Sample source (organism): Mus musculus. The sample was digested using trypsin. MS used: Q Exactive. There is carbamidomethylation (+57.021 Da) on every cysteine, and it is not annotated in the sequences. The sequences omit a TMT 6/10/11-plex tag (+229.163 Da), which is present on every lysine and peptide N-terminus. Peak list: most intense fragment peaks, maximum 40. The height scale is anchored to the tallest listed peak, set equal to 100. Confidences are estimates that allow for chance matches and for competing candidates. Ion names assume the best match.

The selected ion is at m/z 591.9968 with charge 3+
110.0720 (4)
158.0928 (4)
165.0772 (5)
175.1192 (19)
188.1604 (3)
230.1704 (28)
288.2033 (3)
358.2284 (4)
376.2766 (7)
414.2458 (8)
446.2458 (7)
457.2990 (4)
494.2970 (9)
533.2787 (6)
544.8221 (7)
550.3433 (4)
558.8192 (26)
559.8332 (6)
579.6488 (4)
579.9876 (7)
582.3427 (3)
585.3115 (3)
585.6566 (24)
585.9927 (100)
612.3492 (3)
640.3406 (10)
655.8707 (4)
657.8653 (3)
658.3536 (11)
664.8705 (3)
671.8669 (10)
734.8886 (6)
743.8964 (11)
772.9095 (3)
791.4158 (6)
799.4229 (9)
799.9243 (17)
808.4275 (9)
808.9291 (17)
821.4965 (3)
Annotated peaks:
  158.09 y1-NH3
  175.12 y1
  230.17 whole tag
  288.20 y2
  446.25 b2
  494.30 b5++
  533.28 b3
  558.82 b6++
  585.99 prec-H2O+++
  612.35 y8-H2O++
  640.34 y5-H2O
  655.87 y9-H2O++
  658.35 y5
  664.87 y9++
  734.89 b9-H2O++
  743.90 b9++
Candidate: SESPKEP(+15.99)EQLR [0.60] / something unlisted [0.40]